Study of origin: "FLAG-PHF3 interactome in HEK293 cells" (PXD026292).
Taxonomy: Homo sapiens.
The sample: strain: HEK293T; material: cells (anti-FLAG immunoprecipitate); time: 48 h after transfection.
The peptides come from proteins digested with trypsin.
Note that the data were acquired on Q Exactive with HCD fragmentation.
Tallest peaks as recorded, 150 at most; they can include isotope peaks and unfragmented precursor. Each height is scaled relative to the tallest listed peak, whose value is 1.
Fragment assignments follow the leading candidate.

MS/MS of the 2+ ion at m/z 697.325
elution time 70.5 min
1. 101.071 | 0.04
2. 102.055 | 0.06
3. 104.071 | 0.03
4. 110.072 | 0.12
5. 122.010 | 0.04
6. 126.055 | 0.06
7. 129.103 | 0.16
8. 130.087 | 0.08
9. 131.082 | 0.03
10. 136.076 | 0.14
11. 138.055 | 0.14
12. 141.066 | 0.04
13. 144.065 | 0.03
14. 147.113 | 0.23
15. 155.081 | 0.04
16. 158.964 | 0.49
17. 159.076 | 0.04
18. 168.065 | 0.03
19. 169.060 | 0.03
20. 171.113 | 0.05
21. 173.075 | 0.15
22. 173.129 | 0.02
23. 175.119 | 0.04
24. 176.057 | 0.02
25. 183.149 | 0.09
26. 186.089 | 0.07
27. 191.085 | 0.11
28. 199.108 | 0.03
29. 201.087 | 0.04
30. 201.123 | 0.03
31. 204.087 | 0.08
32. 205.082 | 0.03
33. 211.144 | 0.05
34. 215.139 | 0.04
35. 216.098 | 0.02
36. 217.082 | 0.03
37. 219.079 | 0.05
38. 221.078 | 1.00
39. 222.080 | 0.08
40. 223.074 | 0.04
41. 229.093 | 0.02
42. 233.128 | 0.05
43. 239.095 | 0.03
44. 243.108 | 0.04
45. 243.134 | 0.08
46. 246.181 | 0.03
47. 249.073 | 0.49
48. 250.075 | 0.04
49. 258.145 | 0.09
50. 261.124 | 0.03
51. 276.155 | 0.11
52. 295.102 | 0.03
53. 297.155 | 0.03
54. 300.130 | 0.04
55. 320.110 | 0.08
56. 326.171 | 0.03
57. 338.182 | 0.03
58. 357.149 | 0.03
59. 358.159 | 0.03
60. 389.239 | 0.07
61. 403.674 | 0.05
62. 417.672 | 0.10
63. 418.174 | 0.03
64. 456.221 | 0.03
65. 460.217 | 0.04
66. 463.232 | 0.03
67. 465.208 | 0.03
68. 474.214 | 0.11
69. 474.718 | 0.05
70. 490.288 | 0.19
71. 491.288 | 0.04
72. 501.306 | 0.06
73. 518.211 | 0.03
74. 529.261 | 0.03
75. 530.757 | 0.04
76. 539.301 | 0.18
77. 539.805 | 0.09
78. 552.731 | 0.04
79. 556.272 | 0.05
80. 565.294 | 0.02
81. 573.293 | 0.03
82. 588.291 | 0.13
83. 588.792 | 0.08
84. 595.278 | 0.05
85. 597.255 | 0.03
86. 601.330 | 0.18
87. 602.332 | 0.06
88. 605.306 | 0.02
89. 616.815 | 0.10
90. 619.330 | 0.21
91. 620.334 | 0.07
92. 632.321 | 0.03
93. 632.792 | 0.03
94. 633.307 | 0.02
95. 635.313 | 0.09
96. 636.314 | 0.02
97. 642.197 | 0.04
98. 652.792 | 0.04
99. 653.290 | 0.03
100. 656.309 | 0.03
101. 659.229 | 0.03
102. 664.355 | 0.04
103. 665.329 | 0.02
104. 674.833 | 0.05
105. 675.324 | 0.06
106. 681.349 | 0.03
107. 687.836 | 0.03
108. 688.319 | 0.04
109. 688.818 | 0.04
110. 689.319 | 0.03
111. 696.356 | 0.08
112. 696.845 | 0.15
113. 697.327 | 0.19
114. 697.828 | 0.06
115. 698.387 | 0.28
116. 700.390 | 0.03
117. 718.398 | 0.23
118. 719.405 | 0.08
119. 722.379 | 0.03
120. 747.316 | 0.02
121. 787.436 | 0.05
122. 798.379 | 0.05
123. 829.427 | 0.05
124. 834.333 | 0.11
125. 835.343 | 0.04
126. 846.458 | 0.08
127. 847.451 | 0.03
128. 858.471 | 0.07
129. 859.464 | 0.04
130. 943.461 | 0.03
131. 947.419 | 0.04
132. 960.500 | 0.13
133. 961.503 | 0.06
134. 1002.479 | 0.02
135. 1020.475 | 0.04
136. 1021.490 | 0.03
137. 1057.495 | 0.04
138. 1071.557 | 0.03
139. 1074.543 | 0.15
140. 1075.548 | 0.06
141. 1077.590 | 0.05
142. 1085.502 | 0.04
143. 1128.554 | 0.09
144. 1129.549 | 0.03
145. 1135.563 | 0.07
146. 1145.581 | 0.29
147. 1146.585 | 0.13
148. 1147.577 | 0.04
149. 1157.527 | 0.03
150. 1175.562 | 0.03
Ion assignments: 147.113 y(1) | 276.155 y(2) | 389.239 y(3) | 490.288 y(4) | 619.330 y(5) | 718.398 y(6) | 846.458 y(7) | 960.500 y(8) | 1074.543 y(9) | 1145.581 y(10) | 573.293 y(10)++ | 249.073 b(2) | 320.110 b(3) | 129.103 y(1)-H2O | 130.087 y(1)-NH3 | 258.145 y(2)-H2O | 700.390 y(6)-H2O | 829.427 y(7)-NH3 | 529.261 y(9)-NH3++ | 1128.554 y(10)-NH3 | 659.229 b(6)-NH3 | 122.010 a(1) | 221.078 a(2) | 688.319 parent-H2O++ | 688.818 parent-NH3++ | 697.327 parent++ | 171.113 int(VA) | 186.089 int(AN) | 215.139 int(TL) | 229.093 int(NN) | 243.108 int(NQ) | 243.134 int(LE) | 300.130 int(ANN) | 357.149 int(NNQ) | 456.221 int(NNQV) | 101.071 imm. Q | 102.055 imm. E | 222.080 a(2) M+1 | 250.075 b(2) M+1 | 491.288 y(4) M+1 | 620.334 y(5) M+1 | 689.319 parent-NH3++ M+1 | 697.828 parent++ M+1 | 719.405 y(6) M+1 | 961.503 y(8) M+1 | 1075.548 y(9) M+1 | 1129.549 y(10)-NH3 M+1 | 1146.585 y(10) M+1
Ranking:
1. C(+45.99)VANNQVETLEK: 0.99
Modifications: methylthio (MMTS) blocking on C1
Elemental formula: C56H96N16O21S2
Calculated monoisotopic mass: 1392.6377 Da
Cleavages seen: 10 of 11
Protein match: Leucine-rich PPR motif-containing protein, mitochondrial (LRPPRC, P42704)
Position in protein: 930-941
Precursor neutral mass: 1392.635 Da
Residues the ladder does not order: C1-V2